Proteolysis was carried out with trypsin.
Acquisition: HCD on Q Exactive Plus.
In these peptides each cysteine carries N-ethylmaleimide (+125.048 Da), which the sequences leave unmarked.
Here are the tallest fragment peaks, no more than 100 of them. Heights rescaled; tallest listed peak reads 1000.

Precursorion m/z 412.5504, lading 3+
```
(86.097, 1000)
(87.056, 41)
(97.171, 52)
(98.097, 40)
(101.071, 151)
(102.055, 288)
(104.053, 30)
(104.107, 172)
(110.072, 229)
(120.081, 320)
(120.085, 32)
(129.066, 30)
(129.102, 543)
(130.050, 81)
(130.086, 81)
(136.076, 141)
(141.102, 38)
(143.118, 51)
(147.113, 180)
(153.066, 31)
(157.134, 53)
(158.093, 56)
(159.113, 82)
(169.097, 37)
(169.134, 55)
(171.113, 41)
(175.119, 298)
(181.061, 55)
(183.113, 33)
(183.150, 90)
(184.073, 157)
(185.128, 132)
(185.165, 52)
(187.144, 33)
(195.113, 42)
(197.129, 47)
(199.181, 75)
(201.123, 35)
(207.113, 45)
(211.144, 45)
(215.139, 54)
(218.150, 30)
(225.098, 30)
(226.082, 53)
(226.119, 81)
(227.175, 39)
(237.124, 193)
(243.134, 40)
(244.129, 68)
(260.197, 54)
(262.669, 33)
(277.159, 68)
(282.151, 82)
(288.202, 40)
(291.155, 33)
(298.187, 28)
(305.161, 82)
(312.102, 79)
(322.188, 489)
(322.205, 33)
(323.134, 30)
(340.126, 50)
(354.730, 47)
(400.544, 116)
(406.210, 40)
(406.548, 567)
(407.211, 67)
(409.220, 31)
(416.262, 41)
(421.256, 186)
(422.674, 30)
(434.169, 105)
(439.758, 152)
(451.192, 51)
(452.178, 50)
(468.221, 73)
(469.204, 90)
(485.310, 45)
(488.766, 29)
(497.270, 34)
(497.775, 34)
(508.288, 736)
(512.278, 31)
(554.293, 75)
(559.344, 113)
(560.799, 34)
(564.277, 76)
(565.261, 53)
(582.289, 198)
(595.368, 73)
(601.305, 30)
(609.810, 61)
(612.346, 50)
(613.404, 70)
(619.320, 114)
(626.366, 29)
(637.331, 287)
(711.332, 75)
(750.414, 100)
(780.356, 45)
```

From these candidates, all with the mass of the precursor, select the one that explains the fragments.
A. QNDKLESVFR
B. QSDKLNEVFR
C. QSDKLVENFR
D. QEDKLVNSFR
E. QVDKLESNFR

A, peptide QNDKLESVFR. Matched ions (b and y): 9 for A, 4 for B, 3 for C, 4 for D and 3 for E.

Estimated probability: 0.99
Fragment assignments: imm. L/I at 86.097 | y4 at 508.288 | parent-H2O 3+ at 406.548 | y2 at 322.188 | imm. F at 120.081 | y1 at 175.119 | imm. E at 102.055 | y5 at 637.331 | b5-NH3 at 582.289 | y3 at 421.256 | y7 2+ at 439.758 | a1 at 101.071 | y5-H2O at 619.320 | y6 at 750.414 | b4-NH3 at 469.204 | y2-NH3 at 305.161 | b6-NH3 at 711.332 | y9 2+ at 554.293 | b4-H2O at 468.221 | internal DK at 244.129 | y1-NH3 at 158.093 | internal LE-CO at 215.139 | b2-NH3 at 226.082 | b3-H2O at 340.126 | imm. N at 87.056 | internal LE at 243.134 | y8 2+ isotope at 497.775 | y8 2+ at 497.270 | b5-H2O 2+ at 291.155 | b2-H2O at 225.098